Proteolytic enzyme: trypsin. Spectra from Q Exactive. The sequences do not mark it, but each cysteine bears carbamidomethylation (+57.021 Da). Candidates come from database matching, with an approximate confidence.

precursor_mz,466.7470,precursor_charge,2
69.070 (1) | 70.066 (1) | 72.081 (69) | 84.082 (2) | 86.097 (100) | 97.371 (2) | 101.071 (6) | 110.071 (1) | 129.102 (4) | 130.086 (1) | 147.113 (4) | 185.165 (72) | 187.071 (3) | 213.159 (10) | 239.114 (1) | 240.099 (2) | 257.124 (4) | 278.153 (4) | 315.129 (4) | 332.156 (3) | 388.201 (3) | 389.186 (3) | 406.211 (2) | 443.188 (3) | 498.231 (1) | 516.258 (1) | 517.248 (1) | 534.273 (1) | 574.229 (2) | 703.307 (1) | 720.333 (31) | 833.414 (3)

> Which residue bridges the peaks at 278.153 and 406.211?
The observed gap, 128.058, agrees with the residue mass of glutamine (Q), 128.059.

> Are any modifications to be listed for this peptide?
No, nothing to report.

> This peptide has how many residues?
Its length is 8 residues.

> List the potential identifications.
VIGEQQMK
Reliability: confident, 99%

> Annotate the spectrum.
147.11 = y1 +K, 278.15 = y2 +M, 406.21 = y3 +Q, 534.27 = y4 +Q, 332.16 = y5^2 +E, 720.33 = y6 +G, 833.41 = y7 +I, 213.16 = b2 +VI, 129.10 = y1-H2O, 130.09 = y1-NH3, 388.20 = y3-H2O, 389.19 = y3-NH3, 516.26 = y4-H2O, 517.25 = y4-NH3, 703.31 = y6-NH3, 185.17 = a2, 187.07 = int GE, 257.12 = int QQ, 315.13 = int GEQ, 443.19 = int GEQQ, 72.08 = imm V, 84.08 = imm K-NH3, 86.10 = imm L/I, 101.07 = imm Q

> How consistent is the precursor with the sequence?
The expected m/z is 466.7471, making the error -0.3 ppm.

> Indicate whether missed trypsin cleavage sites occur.
No, none.

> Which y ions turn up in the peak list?
y1, y2, y3, y4, y5, y6 and y7.